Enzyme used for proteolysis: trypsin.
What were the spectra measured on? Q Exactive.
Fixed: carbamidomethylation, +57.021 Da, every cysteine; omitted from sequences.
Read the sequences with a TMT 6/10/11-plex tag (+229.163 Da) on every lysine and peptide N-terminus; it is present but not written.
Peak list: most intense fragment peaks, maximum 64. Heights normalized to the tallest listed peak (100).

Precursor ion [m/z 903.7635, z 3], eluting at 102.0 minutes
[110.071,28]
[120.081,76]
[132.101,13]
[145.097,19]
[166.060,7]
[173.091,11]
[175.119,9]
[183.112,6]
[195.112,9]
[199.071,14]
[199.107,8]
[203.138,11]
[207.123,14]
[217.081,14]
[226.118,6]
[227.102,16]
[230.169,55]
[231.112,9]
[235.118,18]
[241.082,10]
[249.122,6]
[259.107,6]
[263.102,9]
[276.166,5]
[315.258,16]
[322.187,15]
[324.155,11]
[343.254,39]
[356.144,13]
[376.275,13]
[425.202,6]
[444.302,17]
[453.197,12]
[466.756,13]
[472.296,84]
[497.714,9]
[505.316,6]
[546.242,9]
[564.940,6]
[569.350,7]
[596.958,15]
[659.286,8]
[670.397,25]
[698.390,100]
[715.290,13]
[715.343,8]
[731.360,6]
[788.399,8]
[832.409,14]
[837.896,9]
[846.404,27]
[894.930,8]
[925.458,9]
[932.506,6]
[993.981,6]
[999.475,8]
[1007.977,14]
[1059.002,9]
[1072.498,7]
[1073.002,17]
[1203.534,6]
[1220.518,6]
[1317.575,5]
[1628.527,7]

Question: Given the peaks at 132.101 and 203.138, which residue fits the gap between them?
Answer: Gap: 71.037 | Match: alanine (A) | Residue mass: 71.037

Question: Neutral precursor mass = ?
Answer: A neutral mass of 2708.269 Da follows from (m/z − 1.00728) × 3.

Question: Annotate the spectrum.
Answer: 132.101 [y(1)+]; 203.138 [y(2)+]; 343.254 [b(1)+]; 472.296 [b(2)+]; 569.350 [b(3)+]; 698.390 [b(4)+]; 932.506 [b(6)+]; 466.756 [b(6)++]; 731.360 [b(10)++]; 846.404 [b(12)++]; 894.930 [b(13)++]; 1007.977 [b(15)++]; 1072.498 [b(16)++]; 837.896 [b(12)-NH3++]; 315.258 [a(1)+]; 444.302 [a(2)+]; 670.397 [a(4)+]; 145.097 [internal TA-CO]; 173.091 [internal TA]; 195.112 [internal PP]; 199.071 [internal DT-H2O]; 199.107 [internal EP-CO]; 207.123 [internal PH-CO]; 217.081 [internal DT]; 227.102 [internal EP]; 235.118 [internal PH]; 263.102 [internal FD]; 324.155 [internal PEP]; 356.144 [internal EPE]; 425.202 [internal TEPP]; 453.197 [internal EPEP]; 715.290 [internal PPEEFD]; 110.071 [imm H]; 120.081 [imm F]; 230.169 [cleaved tag]; 1073.002 [b(16)++ isotope]

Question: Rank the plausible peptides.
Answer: LEPEPHEEDRTEPPEEFDTAL, 0.99

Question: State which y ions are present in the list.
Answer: y1 and y2.